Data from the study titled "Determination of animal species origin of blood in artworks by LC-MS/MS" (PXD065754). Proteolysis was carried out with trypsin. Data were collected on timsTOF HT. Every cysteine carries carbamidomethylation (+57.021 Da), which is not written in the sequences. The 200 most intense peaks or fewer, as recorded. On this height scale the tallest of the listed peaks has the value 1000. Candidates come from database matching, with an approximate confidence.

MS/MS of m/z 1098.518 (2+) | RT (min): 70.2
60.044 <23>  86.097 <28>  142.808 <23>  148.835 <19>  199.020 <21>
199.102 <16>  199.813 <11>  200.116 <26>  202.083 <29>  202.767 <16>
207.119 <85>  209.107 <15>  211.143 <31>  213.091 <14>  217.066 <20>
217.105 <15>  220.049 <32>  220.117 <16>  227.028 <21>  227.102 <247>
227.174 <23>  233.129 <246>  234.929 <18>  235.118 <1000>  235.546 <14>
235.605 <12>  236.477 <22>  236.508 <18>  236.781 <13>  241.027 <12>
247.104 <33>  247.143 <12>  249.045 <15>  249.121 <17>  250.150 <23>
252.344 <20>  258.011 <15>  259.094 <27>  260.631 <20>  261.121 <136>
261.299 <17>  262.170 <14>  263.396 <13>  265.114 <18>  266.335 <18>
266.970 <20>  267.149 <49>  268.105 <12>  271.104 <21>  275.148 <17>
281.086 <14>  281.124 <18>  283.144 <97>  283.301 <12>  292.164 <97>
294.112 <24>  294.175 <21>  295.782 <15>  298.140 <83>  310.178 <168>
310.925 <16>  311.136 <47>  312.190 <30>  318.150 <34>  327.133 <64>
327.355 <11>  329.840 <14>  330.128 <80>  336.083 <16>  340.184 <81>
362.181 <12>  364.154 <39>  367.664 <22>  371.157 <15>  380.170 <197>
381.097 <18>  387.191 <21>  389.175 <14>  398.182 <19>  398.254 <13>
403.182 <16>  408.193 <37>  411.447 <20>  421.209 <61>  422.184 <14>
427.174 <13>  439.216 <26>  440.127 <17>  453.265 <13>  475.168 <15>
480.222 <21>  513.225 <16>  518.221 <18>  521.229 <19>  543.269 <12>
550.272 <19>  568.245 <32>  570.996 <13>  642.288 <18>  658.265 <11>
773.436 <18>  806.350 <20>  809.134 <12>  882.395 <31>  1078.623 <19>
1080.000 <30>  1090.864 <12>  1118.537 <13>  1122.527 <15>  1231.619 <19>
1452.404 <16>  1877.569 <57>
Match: HPYFYAPELLYYAEEYK
Posterior probability: 0.90
Modifications: none; Elemental formula: C109H142N20O29; Monoisotopic mass: 2195.0252 Da; Share of listed intensity explained: 43%; Cleavages seen: 6 of 16; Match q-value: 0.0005; From protein: Albumin (ALB, P49064); Location: 170-186; Organism: Felis catus
What each peak is: Imm-L/I (86.097) | b2-H2O (217.105) | b2 (235.118) | y2-H2O (292.164) | internal APE (298.140) | y2 (310.178) | internal AEE (330.128) | internal PEL (340.184) | internal YAE (364.154) | b3-H2O (380.170) | b3 (398.182) | internal PYF (408.193) | y3-H2O (421.209) | y3-NH3 (422.184) | y3 (439.216) | b9 (1118.537) | b10 (1231.619)